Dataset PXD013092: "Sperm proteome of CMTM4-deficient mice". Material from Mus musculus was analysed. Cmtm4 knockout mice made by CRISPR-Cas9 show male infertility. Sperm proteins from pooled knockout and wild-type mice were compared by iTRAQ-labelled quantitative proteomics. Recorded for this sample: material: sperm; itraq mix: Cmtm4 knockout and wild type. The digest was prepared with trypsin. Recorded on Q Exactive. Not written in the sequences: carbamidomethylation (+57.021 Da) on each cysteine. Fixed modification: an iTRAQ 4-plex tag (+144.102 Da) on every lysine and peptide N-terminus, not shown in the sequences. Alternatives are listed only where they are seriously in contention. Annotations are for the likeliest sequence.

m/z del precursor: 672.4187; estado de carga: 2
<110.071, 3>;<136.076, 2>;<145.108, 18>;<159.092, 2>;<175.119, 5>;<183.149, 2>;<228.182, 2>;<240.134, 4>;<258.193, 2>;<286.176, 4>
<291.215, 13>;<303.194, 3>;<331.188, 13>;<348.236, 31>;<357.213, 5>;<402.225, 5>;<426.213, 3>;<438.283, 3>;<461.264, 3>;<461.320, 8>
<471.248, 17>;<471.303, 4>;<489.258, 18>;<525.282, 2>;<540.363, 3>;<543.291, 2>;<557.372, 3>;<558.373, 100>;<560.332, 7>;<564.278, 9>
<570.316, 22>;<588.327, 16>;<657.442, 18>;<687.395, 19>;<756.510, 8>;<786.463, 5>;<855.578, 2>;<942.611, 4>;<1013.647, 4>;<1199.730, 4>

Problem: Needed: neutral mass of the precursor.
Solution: 1342.823 Da, which is the difference m/z − 1.00728 multiplied by 2.

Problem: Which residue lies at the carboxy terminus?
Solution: The residue is lysine (K).

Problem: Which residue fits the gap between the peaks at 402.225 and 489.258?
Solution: With a residue mass of 87.032, serine (S) matches the gap of 87.033.

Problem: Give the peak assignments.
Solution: 145.108 is intact tag, 159.092 is imm(W), 286.176 is int. SVV, 291.215 is y1, 303.194 is a1, 331.188 is b1, 348.236 is y2, 357.213 is int. ASVV, 402.225 is b2, 461.264 is a3, 461.320 is y3, 471.248 is b3-H2O, 489.258 is b3, 540.363 is y4-H2O, 558.373 is y4, 560.332 is a4, 570.316 is b4-H2O, 588.327 is b4, 657.442 is y5, 687.395 is b5, 756.510 is y6, 786.463 is b6, 855.578 is y7, 942.611 is y8, 1013.647 is y9

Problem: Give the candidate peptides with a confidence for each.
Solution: WASVVVPLGK
How sure: 99%

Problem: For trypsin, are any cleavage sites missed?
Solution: Missed sites: 0.

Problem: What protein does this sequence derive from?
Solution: H-2 class I histocompatibility antigen, Q10 alpha chain (H2-Q10, P01898), residues 268 to 277; it is shared, with other genes numbering 26.

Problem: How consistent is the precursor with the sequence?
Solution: The mass error is +0.9 ppm, as the calculated m/z is 672.4181.